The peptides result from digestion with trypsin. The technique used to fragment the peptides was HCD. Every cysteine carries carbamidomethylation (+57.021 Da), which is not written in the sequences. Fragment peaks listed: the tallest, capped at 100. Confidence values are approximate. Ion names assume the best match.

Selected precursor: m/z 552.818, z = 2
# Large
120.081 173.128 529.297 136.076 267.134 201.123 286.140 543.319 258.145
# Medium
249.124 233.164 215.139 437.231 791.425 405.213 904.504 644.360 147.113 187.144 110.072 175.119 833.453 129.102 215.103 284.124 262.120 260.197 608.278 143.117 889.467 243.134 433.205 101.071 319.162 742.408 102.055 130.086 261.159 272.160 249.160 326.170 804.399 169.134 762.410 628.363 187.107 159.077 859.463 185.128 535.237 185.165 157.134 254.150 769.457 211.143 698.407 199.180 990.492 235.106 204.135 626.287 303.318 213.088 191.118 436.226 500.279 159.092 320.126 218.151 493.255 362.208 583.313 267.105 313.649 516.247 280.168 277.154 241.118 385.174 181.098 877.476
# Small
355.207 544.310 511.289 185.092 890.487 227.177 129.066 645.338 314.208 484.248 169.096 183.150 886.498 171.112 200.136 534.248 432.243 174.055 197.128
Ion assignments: 147.113: y1 +K | 260.197: y2 +I | 543.319: y5 +PAD | 272.160: y5(2+) | 644.360: y6 +T | 791.425: y7 +F | 904.504: y8 +L | 201.123: b2 +SI | 314.208: b3 +L | 129.102: y1-H2O | 130.086: y1-NH3 | 886.498: y8-H2O | 173.128: a2 | 544.310: parent-NH3(2+) | 284.124: internal PAD | 362.208: internal LFT | 385.174: internal TPAD | 120.081: Imm-F
Sequences that fit:
1. SILFTPADIK (99%)
Calculated mass: 1103.6227 Da | Matched intensity: 32% | Measured neutral mass: 1103.621 Da | Order not shown by the fragments: S1-I2, P6-D8